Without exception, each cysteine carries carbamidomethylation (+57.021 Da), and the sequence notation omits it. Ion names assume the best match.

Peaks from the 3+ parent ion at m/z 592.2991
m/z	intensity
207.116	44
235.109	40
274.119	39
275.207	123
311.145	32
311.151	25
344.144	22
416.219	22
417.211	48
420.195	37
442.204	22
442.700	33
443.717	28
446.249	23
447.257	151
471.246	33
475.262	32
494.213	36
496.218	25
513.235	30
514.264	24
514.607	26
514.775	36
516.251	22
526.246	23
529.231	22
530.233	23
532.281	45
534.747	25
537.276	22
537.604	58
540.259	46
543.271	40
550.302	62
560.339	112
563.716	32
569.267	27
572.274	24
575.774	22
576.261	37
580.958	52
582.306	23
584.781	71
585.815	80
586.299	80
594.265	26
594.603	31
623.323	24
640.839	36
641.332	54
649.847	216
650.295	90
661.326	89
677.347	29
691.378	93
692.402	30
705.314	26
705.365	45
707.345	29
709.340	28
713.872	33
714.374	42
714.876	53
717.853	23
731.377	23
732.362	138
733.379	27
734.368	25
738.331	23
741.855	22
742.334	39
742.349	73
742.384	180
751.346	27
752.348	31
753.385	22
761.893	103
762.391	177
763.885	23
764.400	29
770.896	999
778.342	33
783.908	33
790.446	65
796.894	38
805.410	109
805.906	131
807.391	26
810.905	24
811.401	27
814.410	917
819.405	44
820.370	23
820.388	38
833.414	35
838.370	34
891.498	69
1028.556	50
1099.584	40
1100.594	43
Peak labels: {"207.116": "a2", "235.109": "b2", "274.119": "b3-H2O", "275.207": "y2", "442.700": "b9++", "446.249": "y8++", "447.257": "y4", "514.264": "y15+++", "514.775": "y9++", "550.302": "y10++", "560.339": "y5", "585.815": "y11++", "586.299": "p-H2O+++", "640.839": "y12-H2O++", "641.332": "y12-NH3++", "649.847": "y12++", "691.378": "y6", "705.365": "y13-NH3++", "713.872": "y13++", "714.374": "y13++ 13C", "714.876": "y13++ 13C2", "733.379": "y14-H2O++", "742.334": "b15-NH3++", "742.384": "y14++", "761.893": "y15-H2O++", "762.391": "y15-NH3++", "770.896": "y15++", "790.446": "y7", "805.410": "y16-H2O++", "805.906": "y16-H2O++ 13C", "814.410": "y16++", "891.498": "y8", "1028.556": "y9", "1099.584": "y10", "1100.594": "y10 13C"}
Rank 1: FSGGQQAAHTVMIGDKK
Confidence: firm
Also possible: -
Molecular formula: C76H123N23O24S
Theoretical neutral mass: 1773.8832 Da
Intensity explained: 66%
Backbone bonds with an ion: 14 of 16
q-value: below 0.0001
Observed mass: 1773.875 Da

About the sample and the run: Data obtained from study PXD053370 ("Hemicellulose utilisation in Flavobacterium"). Organism(s): Flavobacterium sp. F52. Proteins were subjected to digestion with trypsin. The instrument used was Orbitrap Fusion.